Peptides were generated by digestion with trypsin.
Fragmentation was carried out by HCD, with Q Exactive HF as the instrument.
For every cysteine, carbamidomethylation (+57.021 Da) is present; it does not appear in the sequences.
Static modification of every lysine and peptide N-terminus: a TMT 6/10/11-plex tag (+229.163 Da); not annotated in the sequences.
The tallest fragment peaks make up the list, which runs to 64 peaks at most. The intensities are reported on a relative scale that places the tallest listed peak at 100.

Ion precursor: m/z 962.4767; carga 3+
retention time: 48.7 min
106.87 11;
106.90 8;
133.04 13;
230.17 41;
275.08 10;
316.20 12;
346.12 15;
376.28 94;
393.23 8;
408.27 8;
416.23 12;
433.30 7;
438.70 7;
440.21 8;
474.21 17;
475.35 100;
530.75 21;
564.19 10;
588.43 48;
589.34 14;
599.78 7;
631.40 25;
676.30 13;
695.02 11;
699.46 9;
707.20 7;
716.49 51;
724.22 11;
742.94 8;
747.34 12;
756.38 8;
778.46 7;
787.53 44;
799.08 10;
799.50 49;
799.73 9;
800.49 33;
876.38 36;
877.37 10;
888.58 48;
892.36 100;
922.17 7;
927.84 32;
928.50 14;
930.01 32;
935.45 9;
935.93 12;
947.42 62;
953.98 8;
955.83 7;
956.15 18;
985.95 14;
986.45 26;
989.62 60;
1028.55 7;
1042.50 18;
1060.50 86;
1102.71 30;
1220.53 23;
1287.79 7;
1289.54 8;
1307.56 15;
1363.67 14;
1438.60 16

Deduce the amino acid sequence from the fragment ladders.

The precursor m/z of 962.4767 at charge 3+ translates to a neutral mass of 2884.408 Da.

With water plus a proton (19.018) as the starting point, the y ladder from the C-terminus reads:
y1 376.28: +357.26 = K(+229.16)
y2 475.35: +99.07 = V
y3 588.43: +113.08 = L/I
y4 716.49: +128.06 = Q
y5 787.53: +71.04 = A
y6 888.58: +101.05 = T
y7 989.62: +101.04 = T
y8 1102.71: +113.09 = L/I
y10 1287.79: +185.08 = a mass that would fit A + N, or G + Q
What remains between the final y ion and the whole peptide (MH+)? 1597.63 = a stretch that the mass alone does not identify

Reading from the N-terminal end, the b series starts at a proton (1.007):
b? 676.30: +675.29 = a stretch that the mass alone does not identify
b? 747.34: +71.04 = A
b? 876.38: +129.04 = E
b? 947.42: +71.04 = A
b? 1060.50: +113.08 = L/I
b? 1220.53: +160.03 = C(+57.02)
b? 1307.56: +87.03 = S
b? 1438.60: +131.04 = M

b 1438.60 plus y 1287.79 differs from the neutral mass plus two protons by 160.03 = C(+57.02)

That gives {675.29}AEALCSMC{185.08}LTTAQLVK; these steps do not settle the rest. Read L as L or I.

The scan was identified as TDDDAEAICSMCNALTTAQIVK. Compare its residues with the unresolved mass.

- [TMT6plex]-TDDD: calculated 675.291, observed 675.29
- NA: calculated 185.080, observed 185.08
Whole peptide: calculated 2884.402 Da, measured 2884.408.

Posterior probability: 0.99
Peaks accounted for: {"376.28": "y1", "475.35": "y2", "588.43": "y3", "716.49": "y4", "787.53": "y5", "888.58": "y6", "989.62": "y7", "1102.71": "y8", "1287.79": "y10", "676.30": "b4", "747.34": "b5", "876.38": "b6", "947.42": "b7", "1060.50": "b8", "1220.53": "b9", "1307.56": "b10", "1438.60": "b11", "699.46": "y4-NH3", "1042.50": "b8-H2O", "275.08": "int CN", "346.12": "int CNA", "133.04": "Imm-C(cam)", "230.17": "tag ion"}